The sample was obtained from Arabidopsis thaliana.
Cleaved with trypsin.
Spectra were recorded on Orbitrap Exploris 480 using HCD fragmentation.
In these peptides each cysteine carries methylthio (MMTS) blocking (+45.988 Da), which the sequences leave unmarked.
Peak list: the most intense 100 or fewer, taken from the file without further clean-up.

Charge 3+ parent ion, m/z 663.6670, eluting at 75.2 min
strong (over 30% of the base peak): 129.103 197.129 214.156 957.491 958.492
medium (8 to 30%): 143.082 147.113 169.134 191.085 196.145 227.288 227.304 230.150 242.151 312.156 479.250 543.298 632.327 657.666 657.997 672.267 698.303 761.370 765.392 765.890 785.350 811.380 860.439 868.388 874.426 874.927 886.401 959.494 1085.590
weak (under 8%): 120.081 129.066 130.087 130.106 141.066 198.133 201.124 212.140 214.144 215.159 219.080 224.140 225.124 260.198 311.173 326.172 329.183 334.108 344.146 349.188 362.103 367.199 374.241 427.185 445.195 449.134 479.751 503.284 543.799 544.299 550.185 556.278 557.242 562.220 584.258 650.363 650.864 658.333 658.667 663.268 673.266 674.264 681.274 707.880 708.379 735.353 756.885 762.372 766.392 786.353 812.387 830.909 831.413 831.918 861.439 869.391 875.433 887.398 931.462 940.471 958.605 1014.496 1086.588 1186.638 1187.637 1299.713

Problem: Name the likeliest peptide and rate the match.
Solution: QLSMDDLTKPVEEENIK
Confidence: very strong
Could also be: none found

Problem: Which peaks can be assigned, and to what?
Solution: 129.103: y1-18, 130.087: y1-17, 130.106: y1-18+i, 147.113: y1, 169.134: int(PV-28), 191.085: int(SM-28), 197.129: int(PV), 198.133: int(PV)+i, 201.124: int(LS), 212.140: int(TK-18), 214.156: a2, 215.159: a2+i, 219.080: int(SM), 224.140: b2-18, 225.124: b2-17, 230.150: int(TK), 242.151: b2, 260.198: y2, 311.173: b3-18, 312.156: b3-17, 326.172: int(PVE), 329.183: b3, 334.108: int(SMD), 344.146: int(DDL), 362.103: int(MDD), 374.241: y3, 445.195: int(DDLT), 449.134: int(SMDD), 479.250: y8^2, 479.751: y8^2+i, 503.284: y4, 543.298: y9^2, 543.799: y9^2+i, 544.299: y9^2+2i, 556.278: b10-18^2, 557.242: b5-18, 584.258: int(PVEEE), 632.327: y5, 650.363: y11^2, 650.864: y11^2+i, 657.666: precursor-18^3, 657.997: precursor-18^3+i, 658.333: precursor-18^3+2i, 658.667: precursor-18^3+3i, 672.267: b6-18, 673.266: b6-18+i, 674.264: b6-18+2i, 698.303: int(PVEEEN), 707.880: y12^2, 708.379: y12^2+i, 735.353: b13-17^2, 756.885: y13-17^2, 761.370: y6, 762.372: y6+i, 765.392: y13^2, 765.890: y13^2+i, 766.392: y13^2+2i, 785.350: b7-18, 786.353: b7-18+i, 830.909: y14^2, 831.413: y14^2+i, 831.918: y14^2+2i, 860.439: y7, 861.439: y7+i, 874.426: y15^2, 874.927: y15^2+i, 875.433: y15^2+2i, 886.401: b8-18, 887.398: b8-18+i, 940.471: y8-17, 957.491: y8, 958.492: y8+i, 959.494: y8+2i, 1014.496: b9-18, 1085.590: y9, 1086.588: y9+i, 1186.638: y10, 1187.637: y10+i, 1299.713: y11

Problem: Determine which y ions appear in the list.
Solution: y1, y2, y3, y4, y5, y6, y7, y8, y9, y10, y11, y12, y13, y14 and y15.

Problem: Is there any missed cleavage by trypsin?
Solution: No missed cleavages.